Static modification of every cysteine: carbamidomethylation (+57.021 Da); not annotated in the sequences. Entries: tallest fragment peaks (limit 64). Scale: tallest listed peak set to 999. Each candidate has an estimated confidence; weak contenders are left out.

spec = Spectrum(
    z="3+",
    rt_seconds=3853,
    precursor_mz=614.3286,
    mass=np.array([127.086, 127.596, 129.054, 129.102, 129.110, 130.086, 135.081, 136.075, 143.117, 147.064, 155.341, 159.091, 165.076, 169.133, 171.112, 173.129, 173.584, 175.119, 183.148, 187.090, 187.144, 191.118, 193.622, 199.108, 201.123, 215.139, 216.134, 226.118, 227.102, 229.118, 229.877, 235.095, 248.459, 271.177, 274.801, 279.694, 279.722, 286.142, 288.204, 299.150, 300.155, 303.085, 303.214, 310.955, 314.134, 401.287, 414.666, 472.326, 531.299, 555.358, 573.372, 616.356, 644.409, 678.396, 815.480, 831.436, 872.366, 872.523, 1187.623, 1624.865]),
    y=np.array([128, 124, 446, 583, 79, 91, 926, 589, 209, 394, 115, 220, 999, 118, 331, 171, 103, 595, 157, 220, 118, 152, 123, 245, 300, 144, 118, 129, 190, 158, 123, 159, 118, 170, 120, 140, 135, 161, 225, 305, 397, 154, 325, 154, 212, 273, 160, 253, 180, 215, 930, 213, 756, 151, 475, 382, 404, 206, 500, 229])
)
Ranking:
1. (+42.01)-AVPESKGEEDLATAILR | tentative
2. AVPESK(+42.01)GEEDLATAILR | tentative
The site of the modification is ambiguous.
Organism: Elysia crispata
Identified fragments, taking the likeliest candidate:
ion	m/z
y1	175.119
y2	288.204
y3	401.287
y4	472.326
y5	573.372
y6	644.409
y8	872.523
y11	1187.623
y2-17	271.177
y5-18	555.358
internal DLA	300.155
internal PES	314.134

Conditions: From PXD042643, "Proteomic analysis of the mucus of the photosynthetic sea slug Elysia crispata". Biological source: Elysia crispata. The sample: material: mucus; time: adult. Digested with trypsin. Recorded with HCD fragmentation (instrument: Q Exactive).